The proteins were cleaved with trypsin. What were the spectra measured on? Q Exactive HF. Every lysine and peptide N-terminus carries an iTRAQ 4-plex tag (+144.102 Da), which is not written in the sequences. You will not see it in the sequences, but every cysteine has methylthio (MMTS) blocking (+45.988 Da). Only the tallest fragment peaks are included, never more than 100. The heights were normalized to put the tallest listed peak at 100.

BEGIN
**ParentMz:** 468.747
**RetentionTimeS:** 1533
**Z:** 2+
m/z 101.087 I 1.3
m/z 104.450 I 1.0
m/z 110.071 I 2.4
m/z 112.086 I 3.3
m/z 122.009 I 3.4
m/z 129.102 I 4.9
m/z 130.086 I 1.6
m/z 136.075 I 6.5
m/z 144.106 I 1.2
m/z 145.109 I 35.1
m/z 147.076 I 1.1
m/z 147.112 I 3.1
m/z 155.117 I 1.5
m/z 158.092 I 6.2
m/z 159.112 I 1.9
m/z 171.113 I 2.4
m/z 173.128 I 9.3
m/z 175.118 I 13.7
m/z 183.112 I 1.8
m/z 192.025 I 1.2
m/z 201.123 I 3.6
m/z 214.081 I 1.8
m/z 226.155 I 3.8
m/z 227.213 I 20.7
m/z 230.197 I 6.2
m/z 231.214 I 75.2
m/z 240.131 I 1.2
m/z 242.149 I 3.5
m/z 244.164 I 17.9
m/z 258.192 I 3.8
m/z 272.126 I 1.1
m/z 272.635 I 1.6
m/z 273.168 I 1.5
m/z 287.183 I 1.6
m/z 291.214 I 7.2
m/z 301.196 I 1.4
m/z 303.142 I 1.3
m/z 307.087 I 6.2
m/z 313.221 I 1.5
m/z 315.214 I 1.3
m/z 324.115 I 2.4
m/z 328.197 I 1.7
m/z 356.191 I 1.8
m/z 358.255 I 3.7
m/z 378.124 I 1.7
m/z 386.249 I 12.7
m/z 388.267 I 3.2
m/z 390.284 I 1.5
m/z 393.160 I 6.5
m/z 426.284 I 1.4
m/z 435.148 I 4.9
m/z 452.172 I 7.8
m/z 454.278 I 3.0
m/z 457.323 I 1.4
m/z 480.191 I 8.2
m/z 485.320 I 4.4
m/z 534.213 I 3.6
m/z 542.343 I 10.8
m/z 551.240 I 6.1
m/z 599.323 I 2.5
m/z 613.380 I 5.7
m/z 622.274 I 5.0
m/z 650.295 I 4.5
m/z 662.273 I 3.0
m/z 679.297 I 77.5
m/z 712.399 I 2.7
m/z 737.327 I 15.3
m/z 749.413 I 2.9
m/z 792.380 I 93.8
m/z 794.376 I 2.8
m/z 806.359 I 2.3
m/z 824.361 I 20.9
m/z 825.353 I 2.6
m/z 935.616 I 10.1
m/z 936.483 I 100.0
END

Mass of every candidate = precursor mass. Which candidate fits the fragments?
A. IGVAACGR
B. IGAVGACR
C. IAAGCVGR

Choose B, IGAVGACR. In terms of matched b and y ions, the counts are 7 for A, 12 for B and 3 for C.

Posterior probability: 0.99
Ions assigned: [(936.483, "parent+"), (679.297, "y_7+"), (145.109, "tag ion"), (175.118, "y_1+"), (386.249, "b_3+"), (542.343, "b_5+"), (452.172, "y_4+"), (230.197, "a_1+"), (158.092, "y_1-NH3+"), (307.087, "y_2-NH3+"), (551.240, "y_5+"), (613.380, "b_6+"), (622.274, "y_6+"), (435.148, "y_4-NH3+"), (485.320, "b_4+"), (258.192, "b_1+"), (358.255, "a_3+"), (534.213, "y_5-NH3+"), (112.086, "immonium R-NH3"), (662.273, "y_7-NH3+"), (324.115, "y_2+"), (378.124, "y_3-NH3+"), (457.323, "a_4+"), (315.214, "b_2+")]